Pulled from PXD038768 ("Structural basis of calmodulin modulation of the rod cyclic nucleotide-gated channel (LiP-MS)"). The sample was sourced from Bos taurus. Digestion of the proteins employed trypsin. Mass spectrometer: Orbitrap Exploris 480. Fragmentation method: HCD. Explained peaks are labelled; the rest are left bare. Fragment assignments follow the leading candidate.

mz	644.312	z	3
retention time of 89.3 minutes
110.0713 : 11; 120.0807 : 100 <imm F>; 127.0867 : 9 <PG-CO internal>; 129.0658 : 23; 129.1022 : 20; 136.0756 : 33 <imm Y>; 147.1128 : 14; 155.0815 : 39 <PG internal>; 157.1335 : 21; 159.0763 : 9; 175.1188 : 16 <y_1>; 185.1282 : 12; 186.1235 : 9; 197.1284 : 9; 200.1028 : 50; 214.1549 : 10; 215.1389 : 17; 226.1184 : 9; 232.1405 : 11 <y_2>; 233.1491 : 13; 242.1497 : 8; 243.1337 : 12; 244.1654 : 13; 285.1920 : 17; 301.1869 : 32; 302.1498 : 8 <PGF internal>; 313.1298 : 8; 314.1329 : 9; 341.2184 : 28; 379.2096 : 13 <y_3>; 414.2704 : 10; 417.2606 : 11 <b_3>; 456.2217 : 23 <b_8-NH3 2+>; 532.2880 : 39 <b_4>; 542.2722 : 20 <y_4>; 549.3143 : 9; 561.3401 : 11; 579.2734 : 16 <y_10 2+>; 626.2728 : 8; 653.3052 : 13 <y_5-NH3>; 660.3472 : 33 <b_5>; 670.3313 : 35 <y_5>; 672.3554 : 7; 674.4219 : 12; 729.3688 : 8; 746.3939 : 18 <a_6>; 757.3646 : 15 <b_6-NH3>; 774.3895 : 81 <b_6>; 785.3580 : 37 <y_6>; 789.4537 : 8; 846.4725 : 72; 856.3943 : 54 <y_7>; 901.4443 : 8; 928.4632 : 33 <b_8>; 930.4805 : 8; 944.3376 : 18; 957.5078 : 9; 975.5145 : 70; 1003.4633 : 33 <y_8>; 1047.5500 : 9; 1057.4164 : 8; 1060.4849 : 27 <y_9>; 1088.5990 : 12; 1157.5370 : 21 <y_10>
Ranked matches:
- RFLDQNPGFADQYFGR (prob. 99%)
Chemical formula: C88H123N25O25
Monoisotopic mass: 1929.9122 Da
Cleavages seen: 13 of 15
From protein: Rod cGMP-specific 3',5'-cyclic phosphodiesterase subunit beta (PDE6B, P23439)
Species: Bos taurus
Observed mass: 1929.914 Da
Cleavage: one end was not made by the enzyme